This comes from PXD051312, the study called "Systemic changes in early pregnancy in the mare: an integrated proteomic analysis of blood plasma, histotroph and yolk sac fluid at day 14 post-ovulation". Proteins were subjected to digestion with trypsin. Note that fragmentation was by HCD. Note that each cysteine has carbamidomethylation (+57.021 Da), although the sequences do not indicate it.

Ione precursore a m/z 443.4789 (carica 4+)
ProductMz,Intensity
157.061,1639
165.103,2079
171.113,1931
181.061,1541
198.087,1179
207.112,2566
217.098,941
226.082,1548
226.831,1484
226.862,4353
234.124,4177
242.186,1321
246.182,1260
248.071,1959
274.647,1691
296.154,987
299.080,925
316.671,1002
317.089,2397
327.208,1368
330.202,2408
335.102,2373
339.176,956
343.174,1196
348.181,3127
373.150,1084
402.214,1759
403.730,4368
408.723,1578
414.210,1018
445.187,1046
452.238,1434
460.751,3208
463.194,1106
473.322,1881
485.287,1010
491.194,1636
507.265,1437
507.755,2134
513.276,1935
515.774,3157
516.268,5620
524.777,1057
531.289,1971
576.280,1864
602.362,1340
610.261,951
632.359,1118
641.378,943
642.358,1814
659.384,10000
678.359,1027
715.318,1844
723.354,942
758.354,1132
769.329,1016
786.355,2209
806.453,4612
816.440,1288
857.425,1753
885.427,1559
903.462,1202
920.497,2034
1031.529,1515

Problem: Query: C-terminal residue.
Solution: Residue: lysine (K).

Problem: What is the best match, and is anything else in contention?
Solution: LKCSSFQNFGERAVK
Estimated probability: 99%
Runners-up: n/a

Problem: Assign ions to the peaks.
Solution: {"171.113": "internal AV", "242.186": "b2", "246.182": "y2", "248.071": "internal CS", "317.089": "internal CSS-H2O", "335.102": "internal CSS", "343.174": "y12^4", "402.214": "b3", "403.730": "y7^2", "414.210": "internal GERA", "452.238": "y8-NH3^2", "460.751": "y8^2", "463.194": "internal KCSS", "473.322": "y4", "515.774": "y9-H2O^2", "516.268": "y9-NH3^2", "524.777": "y9^2", "576.280": "b5", "602.362": "y5", "641.378": "y6-H2O", "642.358": "y6-NH3", "659.384": "y6", "723.354": "b6", "806.453": "y7", "903.462": "y8-NH3", "920.497": "y8", "1031.529": "y9-NH3"}